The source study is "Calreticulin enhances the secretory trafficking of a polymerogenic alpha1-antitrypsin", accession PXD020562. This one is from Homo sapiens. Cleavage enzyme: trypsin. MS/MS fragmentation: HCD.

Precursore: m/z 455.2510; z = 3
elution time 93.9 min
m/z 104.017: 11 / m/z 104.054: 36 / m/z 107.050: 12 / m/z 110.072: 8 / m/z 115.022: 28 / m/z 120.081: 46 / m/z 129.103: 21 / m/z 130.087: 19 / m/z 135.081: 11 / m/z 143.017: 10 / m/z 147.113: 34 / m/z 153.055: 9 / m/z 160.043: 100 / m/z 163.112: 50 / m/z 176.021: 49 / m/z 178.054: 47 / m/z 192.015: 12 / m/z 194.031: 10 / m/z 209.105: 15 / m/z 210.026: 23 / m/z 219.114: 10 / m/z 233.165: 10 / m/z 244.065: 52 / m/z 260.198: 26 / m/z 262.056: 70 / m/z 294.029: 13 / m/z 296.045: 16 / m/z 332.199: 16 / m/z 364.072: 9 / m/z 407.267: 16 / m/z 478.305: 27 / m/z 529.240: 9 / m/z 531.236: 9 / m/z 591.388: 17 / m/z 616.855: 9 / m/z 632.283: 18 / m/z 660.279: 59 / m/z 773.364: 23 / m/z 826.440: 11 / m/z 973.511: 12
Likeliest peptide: MNREEILAFIK (99%)
Modifications: none; Chemical formula: C61H102N16O17S; Calculated mass: 1362.7330 Da; Explained intensity: 39%; Bonds covered: 8 of 10; Observed mass: 1362.731 Da
Peak assignments: 147.113 y1; 260.198 y2; 407.267 y3; 478.305 y4; 591.388 y5; 616.855 y10 2+; 531.236 b4; 660.279 b5; 773.364 b6; 129.103 y1-H2O; 130.087 y1-NH3; 632.283 a5; 332.199 int LAF; 529.240 int NREE; 104.054 imm M; 120.081 imm F